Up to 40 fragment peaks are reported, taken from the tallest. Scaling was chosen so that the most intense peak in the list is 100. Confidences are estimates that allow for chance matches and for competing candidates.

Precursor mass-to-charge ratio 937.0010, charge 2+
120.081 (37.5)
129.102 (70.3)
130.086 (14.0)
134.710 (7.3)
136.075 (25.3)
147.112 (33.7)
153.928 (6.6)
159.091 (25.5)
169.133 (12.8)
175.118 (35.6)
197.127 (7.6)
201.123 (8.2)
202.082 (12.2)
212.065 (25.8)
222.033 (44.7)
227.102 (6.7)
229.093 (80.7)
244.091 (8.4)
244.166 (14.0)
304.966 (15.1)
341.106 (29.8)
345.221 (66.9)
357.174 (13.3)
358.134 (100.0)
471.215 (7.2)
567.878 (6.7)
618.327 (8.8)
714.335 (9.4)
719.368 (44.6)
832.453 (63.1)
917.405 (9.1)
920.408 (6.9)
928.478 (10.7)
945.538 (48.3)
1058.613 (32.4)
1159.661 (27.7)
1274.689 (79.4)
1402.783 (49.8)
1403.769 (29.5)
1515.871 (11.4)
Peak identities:
  175.118 y1 +R
  345.221 y3 +IG
  618.327 y6 +TGD
  719.368 y7 +T
  832.453 y8 +L
  945.538 y9 +I
  1058.613 y10 +L
  1159.661 y11 +T
  1274.689 y12 +D
  1402.783 y13 +K
  1515.871 y14 +L
  229.093 b2 +NN
  358.134 b3 +E
  471.215 b4 +L
  714.335 b6 +KD
  928.478 b8 +TL
  212.065 b2-NH3
  341.106 b3-NH3
  244.091 internal NE
  357.174 internal NEL
Possible peptides:
  NNELKDTLILTTGDIGR	0.99
Calculated mass: 1871.9953 Da
Explained intensity: 66%
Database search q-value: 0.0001
Protein: Serine/threonine-protein kinase ATR (Atr, Q9JKK8)
Residues: 862-878
Species: Mus musculus
Residues whose order the peaks leave open: T12-D14, I15-G16

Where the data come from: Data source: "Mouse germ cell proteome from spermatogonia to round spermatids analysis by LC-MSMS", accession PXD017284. The sample was taken from Mus musculus. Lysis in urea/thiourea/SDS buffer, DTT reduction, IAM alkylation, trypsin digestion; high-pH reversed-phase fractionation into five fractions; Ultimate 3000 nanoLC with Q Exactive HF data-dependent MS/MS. Experimental condition: material: male germ cells; fraction: fraction 2. Proteolysis was carried out with trypsin. Measured on Q Exactive HF (HCD).